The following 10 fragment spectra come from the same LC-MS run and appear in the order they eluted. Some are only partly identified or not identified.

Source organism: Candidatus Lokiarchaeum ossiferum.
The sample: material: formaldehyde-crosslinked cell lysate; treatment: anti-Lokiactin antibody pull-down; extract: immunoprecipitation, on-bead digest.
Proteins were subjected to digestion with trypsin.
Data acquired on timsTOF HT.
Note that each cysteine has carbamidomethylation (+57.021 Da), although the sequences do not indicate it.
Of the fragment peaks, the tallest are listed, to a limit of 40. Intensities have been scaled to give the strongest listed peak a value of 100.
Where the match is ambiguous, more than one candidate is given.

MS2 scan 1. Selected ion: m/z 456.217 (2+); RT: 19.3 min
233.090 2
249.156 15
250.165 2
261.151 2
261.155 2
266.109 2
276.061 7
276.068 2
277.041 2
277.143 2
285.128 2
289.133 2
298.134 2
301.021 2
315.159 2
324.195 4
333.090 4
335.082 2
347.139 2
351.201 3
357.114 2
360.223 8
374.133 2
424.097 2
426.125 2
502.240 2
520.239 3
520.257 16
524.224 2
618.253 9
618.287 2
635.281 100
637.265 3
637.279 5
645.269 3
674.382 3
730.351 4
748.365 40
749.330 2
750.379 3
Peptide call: YIDCVNK
Posterior probability: 0.99
Alternative assignments: none
Assignments:
y5: 635.28
y6: 748.37
y4: 520.26
a2: 249.16
y5-NH3: 618.25
y3: 360.22
y6-H2O: 730.35
y4-H2O: 502.24
y2: 261.16

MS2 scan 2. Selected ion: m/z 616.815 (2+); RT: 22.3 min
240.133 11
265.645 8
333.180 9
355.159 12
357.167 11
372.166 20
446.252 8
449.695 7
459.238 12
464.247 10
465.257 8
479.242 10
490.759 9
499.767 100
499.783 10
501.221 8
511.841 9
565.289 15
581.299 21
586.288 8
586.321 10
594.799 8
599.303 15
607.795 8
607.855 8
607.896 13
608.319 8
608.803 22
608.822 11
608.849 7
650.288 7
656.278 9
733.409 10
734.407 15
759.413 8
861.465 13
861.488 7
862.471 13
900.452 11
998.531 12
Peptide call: AYHQSSLIGEK
Posterior probability: 0.99
Alternative assignments: none
Assignments:
y9++: 499.77
y10++: 581.30
b3: 372.17
y8 13C: 862.47
y8: 861.47
y9: 998.53
b8: 900.45
b9++: 479.24
y7: 733.41
y9-H2O++: 490.76
b6-H2O: 656.28
y3: 333.18

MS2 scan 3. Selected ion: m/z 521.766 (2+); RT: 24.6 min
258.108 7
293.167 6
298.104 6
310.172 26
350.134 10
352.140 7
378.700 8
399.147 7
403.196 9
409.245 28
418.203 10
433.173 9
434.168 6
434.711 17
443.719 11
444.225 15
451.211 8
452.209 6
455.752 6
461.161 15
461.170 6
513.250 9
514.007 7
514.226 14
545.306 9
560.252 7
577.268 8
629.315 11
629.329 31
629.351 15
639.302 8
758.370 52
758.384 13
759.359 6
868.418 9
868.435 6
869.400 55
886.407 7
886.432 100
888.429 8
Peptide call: GVQEGYVYK
Posterior probability: 0.99
Alternative assignments: none
Assignments:
y7: 886.43
y7-NH3: 869.40
y6: 758.37
y5: 629.33
y3: 409.25
y7-H2O++: 434.71
y7++: 443.72
internal-EGY: 350.13
parent-NH3++: 513.25
y7-H2O: 868.42
internal-QE: 258.11

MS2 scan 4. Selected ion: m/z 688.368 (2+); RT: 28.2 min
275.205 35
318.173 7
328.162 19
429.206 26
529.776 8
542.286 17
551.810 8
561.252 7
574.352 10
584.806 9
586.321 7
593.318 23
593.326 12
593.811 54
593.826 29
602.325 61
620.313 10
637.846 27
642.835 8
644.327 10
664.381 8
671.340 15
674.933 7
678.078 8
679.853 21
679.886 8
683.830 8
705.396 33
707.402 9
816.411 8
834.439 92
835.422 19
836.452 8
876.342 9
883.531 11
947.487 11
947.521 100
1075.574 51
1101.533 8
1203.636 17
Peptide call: TAQQIEMDAIKK
Posterior probability: 0.99
Alternative assignments: none
Assignments:
y8: 947.52
y7: 834.44
y10++: 602.33
y10-NH3++: 593.81
y9: 1075.57
y2: 275.21
y6: 705.40
y11++: 637.85
b4: 429.21
y10-H2O++: 593.32
parent-NH3++: 679.85
internal-AQQ: 328.16
b5: 542.29
y10: 1203.64
b6: 671.34
y5: 574.35
b10: 1101.53
y9-NH3++: 529.78

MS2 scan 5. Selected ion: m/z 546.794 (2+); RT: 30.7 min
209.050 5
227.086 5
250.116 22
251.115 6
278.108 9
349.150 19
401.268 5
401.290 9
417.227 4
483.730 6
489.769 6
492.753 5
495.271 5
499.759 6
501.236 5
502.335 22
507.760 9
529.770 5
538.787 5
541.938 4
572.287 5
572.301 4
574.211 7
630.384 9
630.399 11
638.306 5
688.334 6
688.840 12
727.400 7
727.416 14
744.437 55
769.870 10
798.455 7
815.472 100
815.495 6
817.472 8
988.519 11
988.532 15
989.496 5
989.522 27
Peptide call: NYANQTLLR
Posterior probability: 0.99
Alternative assignments: none
Assignments:
y7: 815.47
y6: 744.44
a2: 250.12
y4: 502.34
b3: 349.15
y6-NH3: 727.42
y5: 630.40
y3: 401.29
b2: 278.11
y7-NH3: 798.46
y8++: 489.77

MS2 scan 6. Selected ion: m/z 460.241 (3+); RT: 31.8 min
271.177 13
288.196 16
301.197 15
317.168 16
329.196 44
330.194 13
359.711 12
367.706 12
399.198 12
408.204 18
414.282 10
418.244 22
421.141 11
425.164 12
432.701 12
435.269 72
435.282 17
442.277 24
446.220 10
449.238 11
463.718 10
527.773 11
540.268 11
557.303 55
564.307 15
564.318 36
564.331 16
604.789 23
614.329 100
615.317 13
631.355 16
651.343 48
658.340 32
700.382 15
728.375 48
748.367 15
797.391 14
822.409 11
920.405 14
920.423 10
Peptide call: RATLDGNSEFLR
Posterior probability: 0.99
Alternative assignments: none
Assignments:
b6: 614.33
y3: 435.27
b5: 557.30
y5: 651.34
b7: 728.38
b3: 329.20
y4: 564.32
b4: 442.28
y3-NH3: 418.24
b8++: 408.20
y5-H2O++: 317.17
a3: 301.20
y6-NH3: 748.37
b8-H2O: 797.39
y8-NH3: 920.41
y2-NH3: 271.18
b8-H2O++: 399.20
y7: 822.41
b5-NH3: 540.27
a4: 414.28
b9-H2O++: 463.72

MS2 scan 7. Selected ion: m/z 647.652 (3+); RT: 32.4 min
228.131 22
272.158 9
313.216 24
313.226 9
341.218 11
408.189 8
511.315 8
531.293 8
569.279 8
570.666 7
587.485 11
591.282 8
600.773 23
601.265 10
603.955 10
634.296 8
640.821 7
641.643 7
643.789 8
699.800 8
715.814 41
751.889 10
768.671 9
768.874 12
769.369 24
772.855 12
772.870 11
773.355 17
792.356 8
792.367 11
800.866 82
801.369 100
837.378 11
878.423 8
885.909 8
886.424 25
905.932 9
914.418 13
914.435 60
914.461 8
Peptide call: IGGIGITEPEHGSDAVNM[+15.9949]K
Posterior probability: 0.90
Alternative assignments: none
Assignments:
y15++ 13C: 801.37
y15++: 800.87
y18++: 914.44
y13++: 715.81
y11++: 600.77
b3: 228.13
y8: 837.38
b4: 341.22
y18-NH3++: 905.93
internal-GIT: 272.16
b6: 511.32
y17++: 885.91
y15-NH3++: 792.36
y3: 408.19
parent-H2O+++: 641.64

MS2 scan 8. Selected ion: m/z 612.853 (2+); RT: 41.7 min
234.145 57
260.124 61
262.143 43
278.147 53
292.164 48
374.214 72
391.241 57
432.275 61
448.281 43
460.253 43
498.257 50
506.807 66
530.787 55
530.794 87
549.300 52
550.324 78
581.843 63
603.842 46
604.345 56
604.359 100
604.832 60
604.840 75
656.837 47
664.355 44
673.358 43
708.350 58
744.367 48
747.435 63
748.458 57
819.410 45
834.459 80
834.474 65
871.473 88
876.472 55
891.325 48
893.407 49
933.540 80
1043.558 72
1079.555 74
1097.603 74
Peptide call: KYVSWLLTSK
Posterior probability: 0.99
Alternative assignments: none
Assignments:
b9-H2O++: 530.79
y8: 933.54
b3-NH3: 374.21
y7: 834.47
y6: 747.44
y2: 234.15
b3: 391.24
parent-NH3++: 604.35
b2: 292.16
parent-H2O++: 603.84
b5: 664.36
y4: 448.28
b4-H2O: 460.25

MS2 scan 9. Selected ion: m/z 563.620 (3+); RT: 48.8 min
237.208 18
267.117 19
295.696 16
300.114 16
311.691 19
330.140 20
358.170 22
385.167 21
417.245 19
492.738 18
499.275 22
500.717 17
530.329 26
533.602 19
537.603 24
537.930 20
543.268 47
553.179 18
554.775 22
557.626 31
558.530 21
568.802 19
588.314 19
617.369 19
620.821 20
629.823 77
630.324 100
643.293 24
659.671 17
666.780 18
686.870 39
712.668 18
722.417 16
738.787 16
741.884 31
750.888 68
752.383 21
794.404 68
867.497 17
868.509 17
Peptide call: TSEIFDEHISLLER
Posterior probability: 0.99
Alternative assignments: none
Assignments:
y10++ 13C: 630.32
y10++: 629.82
y12++: 750.89
y13++: 794.40
y12-H2O++: 741.88
y4: 530.33
y10-H2O++: 620.82
y3: 417.25
y7: 867.50

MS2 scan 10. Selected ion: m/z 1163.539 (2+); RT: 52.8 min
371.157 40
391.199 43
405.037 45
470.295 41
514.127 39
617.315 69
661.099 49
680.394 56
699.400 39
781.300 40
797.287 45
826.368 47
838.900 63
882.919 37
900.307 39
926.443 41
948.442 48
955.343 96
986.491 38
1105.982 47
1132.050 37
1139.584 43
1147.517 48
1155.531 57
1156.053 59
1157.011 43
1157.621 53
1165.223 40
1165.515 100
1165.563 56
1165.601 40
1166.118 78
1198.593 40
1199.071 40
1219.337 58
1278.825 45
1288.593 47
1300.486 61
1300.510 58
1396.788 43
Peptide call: VPTTVSLNTIMVDGTGMCGGCR
Posterior probability: 0.60
Alternative assignments: none
Assignments:
y9: 955.34
y12: 1300.49
b7-H2O: 680.39
b11: 1157.62
y7: 797.29